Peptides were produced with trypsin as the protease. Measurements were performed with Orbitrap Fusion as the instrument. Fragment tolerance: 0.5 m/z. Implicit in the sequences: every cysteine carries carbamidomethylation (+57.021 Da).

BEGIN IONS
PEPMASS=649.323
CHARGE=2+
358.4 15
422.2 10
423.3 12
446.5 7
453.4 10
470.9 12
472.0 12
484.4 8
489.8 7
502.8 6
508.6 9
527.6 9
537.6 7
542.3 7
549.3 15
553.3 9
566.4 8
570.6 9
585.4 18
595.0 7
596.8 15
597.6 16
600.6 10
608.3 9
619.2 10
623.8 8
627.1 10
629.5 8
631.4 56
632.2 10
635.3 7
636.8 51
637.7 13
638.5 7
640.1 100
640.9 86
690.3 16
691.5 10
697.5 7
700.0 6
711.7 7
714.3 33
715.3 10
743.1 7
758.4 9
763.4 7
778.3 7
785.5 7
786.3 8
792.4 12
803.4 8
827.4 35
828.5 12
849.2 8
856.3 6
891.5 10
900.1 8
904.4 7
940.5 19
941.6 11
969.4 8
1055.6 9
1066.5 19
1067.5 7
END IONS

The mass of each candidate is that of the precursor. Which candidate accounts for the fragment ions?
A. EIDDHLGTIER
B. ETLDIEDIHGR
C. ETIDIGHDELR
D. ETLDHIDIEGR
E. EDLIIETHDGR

EDLIIETHDGR, labeled E. Matched b and y ions stand at 4 for A, 3 for B, 2 for C, 2 for D and 9 for E.

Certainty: almost certain, 99%
Ions assigned: 484.4 -> y4, 585.4 -> y5, 714.3 -> y6, 827.4 -> y7, 940.5 -> y8, 470.9 -> y8^2, 527.6 -> y9^2, 358.4 -> b3, 1066.5 -> b9, 453.4 -> b4-H2O, 566.4 -> b5-H2O, 640.1 -> precursor-H2O^2, 715.3 -> y6 13C, 828.5 -> y7 13C, 941.6 -> y8 13C, 1067.5 -> b9 13C